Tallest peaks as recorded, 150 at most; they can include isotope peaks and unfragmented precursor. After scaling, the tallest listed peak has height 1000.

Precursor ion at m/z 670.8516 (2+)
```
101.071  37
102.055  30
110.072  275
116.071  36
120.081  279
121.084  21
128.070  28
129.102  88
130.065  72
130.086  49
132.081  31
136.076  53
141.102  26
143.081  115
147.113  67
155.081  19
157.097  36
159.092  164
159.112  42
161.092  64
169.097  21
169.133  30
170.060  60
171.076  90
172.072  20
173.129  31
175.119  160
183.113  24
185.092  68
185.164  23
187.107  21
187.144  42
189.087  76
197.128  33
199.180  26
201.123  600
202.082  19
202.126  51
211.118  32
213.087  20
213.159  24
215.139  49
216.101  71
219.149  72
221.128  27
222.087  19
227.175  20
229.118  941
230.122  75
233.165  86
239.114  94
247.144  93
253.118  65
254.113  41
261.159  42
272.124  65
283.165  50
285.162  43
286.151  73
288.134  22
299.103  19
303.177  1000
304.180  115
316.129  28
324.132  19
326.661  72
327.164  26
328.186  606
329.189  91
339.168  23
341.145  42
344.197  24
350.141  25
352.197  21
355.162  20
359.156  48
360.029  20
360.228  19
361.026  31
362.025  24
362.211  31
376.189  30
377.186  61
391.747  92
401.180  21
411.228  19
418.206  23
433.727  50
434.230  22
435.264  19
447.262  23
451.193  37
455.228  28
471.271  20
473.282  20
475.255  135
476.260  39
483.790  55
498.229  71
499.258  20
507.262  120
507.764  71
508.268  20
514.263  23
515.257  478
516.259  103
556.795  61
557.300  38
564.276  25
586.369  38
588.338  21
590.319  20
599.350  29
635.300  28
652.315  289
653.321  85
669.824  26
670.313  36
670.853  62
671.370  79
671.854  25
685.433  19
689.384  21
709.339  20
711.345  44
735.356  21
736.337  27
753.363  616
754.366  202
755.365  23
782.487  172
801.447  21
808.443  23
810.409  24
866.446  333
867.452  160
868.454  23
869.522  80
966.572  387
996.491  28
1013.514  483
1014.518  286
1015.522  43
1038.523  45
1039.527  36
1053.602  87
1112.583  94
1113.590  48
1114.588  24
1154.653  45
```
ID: DLVFITHPDQR
Confidence: 99%
Alternatives: none
Modifications: none
Molecular formula: C60H93N17O18
Intensity explained: 72%
Cleavages seen: 9 of 10
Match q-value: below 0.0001
Species: Drosophila melanogaster
Precursor neutral mass: 1339.689 Da
Order not fixed by the main ion series: D1-L2
Annotation: 101.071 [immonium Q], 110.072 [immonium H], 120.081 [immonium F], 121.084 [immonium F M+1], 175.119 [y1], 185.092 [internal PD-CO], 185.164 [internal LV-CO], 187.144 [internal IT-CO], 197.128 [internal IT-H2O], 201.123 [a2], 202.126 [a2 M+1], 211.118 [internal TH-CO], 213.087 [internal PD], 213.159 [internal LV], 215.139 [internal IT], 219.149 [internal VF-CO], 229.118 [b2], 230.122 [b2 M+1], 233.165 [internal FI-CO], 239.114 [internal TH], 247.144 [internal VF], 261.159 [internal FI], 286.151 [y2-NH3], 303.177 [y2], 304.180 [y2 M+1], 326.661 [y5^2], 327.164 [y5^2 M+1], 328.186 [b3], 329.189 [b3 M+1], 341.145 [internal PDQ], 352.197 [internal ITH], 360.228 [internal LVF], 377.186 [y6^2], 401.180 [y3-NH3], 418.206 [y3], 433.727 [y7^2], 434.230 [y7^2 M+1], 447.262 [a4], 451.193 [internal THPD], 475.255 [b4], 476.260 [b4 M+1], 498.229 [y4-NH3], 507.262 [y8^2], 507.764 [y8^2 M+1], 508.268 [y8^2 M+2], 515.257 [y4], 516.259 [y4 M+1], 556.795 [y9^2], 557.300 [y9^2 M+1], 588.338 [b5], 652.315 [y5], 653.321 [y5 M+1], 670.853 [precursor^2], 689.384 [b6], 735.356 [y6-H2O], 736.337 [y6-NH3], 753.363 [y6], 754.366 [y6 M+1], 755.365 [y6 M+2], 866.446 [y7], 867.452 [y7 M+1], 868.454 [y7 M+2], 996.491 [y8-NH3], 1013.514 [y8], 1014.518 [y8 M+1], 1015.522 [y8 M+2], 1038.523 [b9], 1039.527 [b9 M+1], 1112.583 [y9], 1113.590 [y9 M+1], 1114.588 [y9 M+2]

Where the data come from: The sample was sourced from Drosophila melanogaster. The peptides result from digestion with trypsin. Acquisition details: instrument Q Exactive, fragmentation HCD.